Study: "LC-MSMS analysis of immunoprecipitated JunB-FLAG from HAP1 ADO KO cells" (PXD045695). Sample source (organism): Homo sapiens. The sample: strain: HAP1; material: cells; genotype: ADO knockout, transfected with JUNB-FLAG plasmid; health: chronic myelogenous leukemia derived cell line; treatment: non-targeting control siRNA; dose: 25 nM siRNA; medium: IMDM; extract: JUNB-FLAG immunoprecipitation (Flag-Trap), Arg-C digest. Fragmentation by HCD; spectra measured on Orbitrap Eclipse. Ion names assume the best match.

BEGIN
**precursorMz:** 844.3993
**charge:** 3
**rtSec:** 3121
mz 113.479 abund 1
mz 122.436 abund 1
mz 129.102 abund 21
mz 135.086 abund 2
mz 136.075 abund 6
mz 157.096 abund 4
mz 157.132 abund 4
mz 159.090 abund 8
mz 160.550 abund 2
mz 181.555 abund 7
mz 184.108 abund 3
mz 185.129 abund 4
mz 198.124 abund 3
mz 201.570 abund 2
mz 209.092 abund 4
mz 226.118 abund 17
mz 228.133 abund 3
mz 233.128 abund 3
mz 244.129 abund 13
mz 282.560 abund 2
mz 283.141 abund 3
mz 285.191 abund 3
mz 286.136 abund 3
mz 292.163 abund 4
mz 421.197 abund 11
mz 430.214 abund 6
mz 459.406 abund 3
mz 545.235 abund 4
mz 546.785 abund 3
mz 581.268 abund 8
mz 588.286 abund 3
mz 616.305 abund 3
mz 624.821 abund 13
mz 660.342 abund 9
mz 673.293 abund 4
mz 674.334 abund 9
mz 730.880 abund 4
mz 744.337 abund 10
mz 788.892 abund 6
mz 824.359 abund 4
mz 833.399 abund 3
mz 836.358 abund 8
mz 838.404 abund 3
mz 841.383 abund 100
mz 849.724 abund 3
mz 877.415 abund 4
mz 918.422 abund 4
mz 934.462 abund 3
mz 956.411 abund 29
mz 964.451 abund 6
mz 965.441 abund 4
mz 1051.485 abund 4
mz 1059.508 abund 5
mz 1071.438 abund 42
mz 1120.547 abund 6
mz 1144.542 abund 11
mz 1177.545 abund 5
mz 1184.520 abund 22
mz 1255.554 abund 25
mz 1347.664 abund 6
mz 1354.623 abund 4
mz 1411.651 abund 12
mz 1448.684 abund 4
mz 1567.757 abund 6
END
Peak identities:
| m/z | ion |
|---|---|
| 581.268 | y4 |
| 744.337 | y5 +Y |
| 841.383 | y6 +P |
| 421.197 | y6++ |
| 956.411 | y7 +D |
| 1071.438 | y8 +D |
| 1184.520 | y9 +L |
| 1255.554 | y10 +A |
| 1354.623 | y11 +V |
| 1411.651 | y12 +G |
| 1567.757 | y14 +GV |
| 1051.485 | y18++ |
| 1144.542 | y19++ +W |
| 244.129 | b2 +DK |
| 430.214 | b3 +W |
| 545.235 | b4 +D |
| 673.293 | b5 +Q |
| 836.358 | b6 +Y |
| 964.451 | b7 +K |
| 1120.547 | b9 +GV |
| 1347.664 | b12 +GVA |
| 674.334 | b12++ |
| 730.880 | b13++ +L |
| 824.359 | y6-NH3 |
| 226.118 | b2-H2O |
| 838.404 | precursor-H2O+++ |
| 129.102 | internal GV-CO |
| 157.096 | internal GV |
| 157.132 | internal AL-CO |
| 185.129 | internal AL |
| 228.133 | internal GVA |
| 285.191 | internal KGV |
| 292.163 | internal YK |
| 136.075 | immonium Y |
| 159.090 | immonium W |
Matches:
* DKWDQYKGVGVALDDPYENYR [99%]
Modifications: none | Mass error: -0.2 ppm | Cleavages seen: 15 of 20 | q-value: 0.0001 | Source protein: Calcium homeostasis endoplasmic reticulum protein (CHERP, Q8IWX8)